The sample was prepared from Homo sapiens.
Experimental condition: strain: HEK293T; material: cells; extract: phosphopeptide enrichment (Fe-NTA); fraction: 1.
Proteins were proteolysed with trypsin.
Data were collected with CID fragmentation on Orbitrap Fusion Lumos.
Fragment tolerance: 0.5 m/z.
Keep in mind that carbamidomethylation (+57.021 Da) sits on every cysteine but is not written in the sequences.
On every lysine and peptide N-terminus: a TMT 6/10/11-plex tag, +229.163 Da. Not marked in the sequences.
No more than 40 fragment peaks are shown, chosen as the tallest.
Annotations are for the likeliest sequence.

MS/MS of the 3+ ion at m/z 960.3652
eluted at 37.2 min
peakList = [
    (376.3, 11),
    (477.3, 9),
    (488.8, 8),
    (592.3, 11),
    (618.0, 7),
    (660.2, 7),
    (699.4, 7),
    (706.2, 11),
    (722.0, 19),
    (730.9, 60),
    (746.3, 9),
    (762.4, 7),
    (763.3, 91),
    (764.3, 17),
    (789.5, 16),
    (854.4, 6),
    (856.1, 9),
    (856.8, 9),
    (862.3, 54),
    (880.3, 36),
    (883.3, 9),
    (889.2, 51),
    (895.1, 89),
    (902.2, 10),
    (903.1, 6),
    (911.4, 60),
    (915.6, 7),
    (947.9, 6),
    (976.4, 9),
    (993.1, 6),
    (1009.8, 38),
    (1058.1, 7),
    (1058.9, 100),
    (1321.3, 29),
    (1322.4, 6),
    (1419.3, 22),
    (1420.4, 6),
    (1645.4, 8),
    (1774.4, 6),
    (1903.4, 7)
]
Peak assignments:
376.3 y1
477.3 y2
488.8 y7²⁺
592.3 y3
618.0 y9²⁺
660.2 b4
706.2 y4
722.0 y11-H2O²⁺
730.9 y11²⁺
746.3 y5-NH3
763.3 y5
764.3 y5 iso1
862.3 y6
976.4 y7
1009.8 b14²⁺ or b15-H3PO4²⁺
1058.9 b15²⁺
1321.3 b9-H3PO4
1322.4 b9-H3PO4 iso1
1419.3 b9
1420.4 b9 iso1
1645.4 b11
1774.4 b12
1903.4 b13
First choice: DDAEES[+79.9663]S[+79.9663]S[+79.9663]EPEEENVGNDTK, confident, 98%
PTMs: phosphorylation on S6, phosphorylation on S7 and phosphorylation on S8 | Elemental formula: C100[13C]8H172N25[15N]2O58P3 | Theoretical neutral mass: 2878.0761 Da | Matched intensity: 61% | Bonds covered: 11 of 19 | Organism: Homo sapiens | Order not fixed by the main ion series: D1-E4, E5-E9, P10-E11